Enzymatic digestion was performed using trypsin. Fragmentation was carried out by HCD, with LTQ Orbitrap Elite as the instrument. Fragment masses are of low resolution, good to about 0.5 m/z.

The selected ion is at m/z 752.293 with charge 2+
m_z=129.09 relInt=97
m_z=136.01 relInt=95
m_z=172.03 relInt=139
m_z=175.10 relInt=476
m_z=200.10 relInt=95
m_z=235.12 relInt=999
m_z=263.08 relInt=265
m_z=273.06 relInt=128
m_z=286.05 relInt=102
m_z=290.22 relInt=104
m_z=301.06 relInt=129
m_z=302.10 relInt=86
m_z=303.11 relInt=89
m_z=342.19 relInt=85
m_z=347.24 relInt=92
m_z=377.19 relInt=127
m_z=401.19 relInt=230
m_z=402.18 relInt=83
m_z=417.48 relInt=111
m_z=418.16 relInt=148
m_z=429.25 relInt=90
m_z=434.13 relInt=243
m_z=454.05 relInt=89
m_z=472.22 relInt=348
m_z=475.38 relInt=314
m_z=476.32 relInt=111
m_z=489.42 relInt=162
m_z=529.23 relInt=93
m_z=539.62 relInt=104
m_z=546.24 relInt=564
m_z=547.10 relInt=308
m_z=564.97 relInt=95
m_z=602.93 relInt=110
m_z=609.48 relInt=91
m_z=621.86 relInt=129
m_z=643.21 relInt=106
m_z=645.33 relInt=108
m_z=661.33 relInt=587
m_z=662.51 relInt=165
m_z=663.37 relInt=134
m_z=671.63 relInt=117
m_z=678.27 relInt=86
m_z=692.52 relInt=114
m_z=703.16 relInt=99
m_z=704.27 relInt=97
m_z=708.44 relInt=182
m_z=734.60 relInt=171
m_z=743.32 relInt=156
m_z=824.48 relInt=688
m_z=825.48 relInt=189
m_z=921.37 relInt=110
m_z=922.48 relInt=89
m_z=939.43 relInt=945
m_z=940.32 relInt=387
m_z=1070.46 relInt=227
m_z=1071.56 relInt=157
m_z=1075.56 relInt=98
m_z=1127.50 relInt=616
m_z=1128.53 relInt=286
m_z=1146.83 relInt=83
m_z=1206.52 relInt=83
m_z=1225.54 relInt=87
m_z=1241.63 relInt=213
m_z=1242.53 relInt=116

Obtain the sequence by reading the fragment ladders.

For precursor m/z 752.293 and charge 2+: neutral mass 1502.571 Da.

y ladder, read from the C-terminal end, beginning with water plus a proton (19.018):
y1 175.10: +156.08 = R
y2 290.22: +115.12 = D
y3 418.16: +127.94 = K/Q
y4 475.38: +57.22 = G
y5 546.24: +70.86 = A
y6 661.33: +115.09 = D
y7 824.48: +163.15 = Y
y8 939.43: +114.95 = D
y9 1070.46: +131.03 = M
y10 1127.50: +57.04 = G
y11 1241.63: +114.13 = N
The last y ion falls 261.95 short of MH+, which corresponds to maybe D + F, or D + M(+15.99), or M + M, or V + Y; order not shown

b ladder (N-terminus first), start = proton (1.007):
b2 263.08: +262.07 = maybe D + F, or D + M(+15.99), or M + M, or V + Y; order not shown
b3 377.19: +114.11 = N
b4 434.13: +56.94 = G

Together the steps give [262.07]NGMDYDAG(K/Q)DR, with each open stretch written as its mass.

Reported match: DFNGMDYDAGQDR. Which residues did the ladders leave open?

Gap 262.07 -> DF (262.095)
The peptide's calculated mass is 1502.573 Da.

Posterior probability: 99%
Annotated peaks: Y immonium (136.01), y1 (175.10), a2 (235.12), b2 (263.08), y2-NH3 (273.06), y2 (290.22), b3 (377.19), y3-NH3 (401.19), y3-NH3 iso1 (402.18), y3 (418.16), b4 (434.13), y4 (475.38), y4 iso1 (476.32), y5-NH3 (529.23), y5 (546.24), y6 (661.33), y6 iso1 (662.51), p-H2O 2+ (743.32), y7 (824.48), y7 iso1 (825.48), y8-H2O (921.37), y8 (939.43), y8 iso1 (940.32), y9 (1070.46), y9 iso1 (1071.56), y10 (1127.50), y10 iso1 (1128.53), y11 (1241.63), y11 iso1 (1242.53)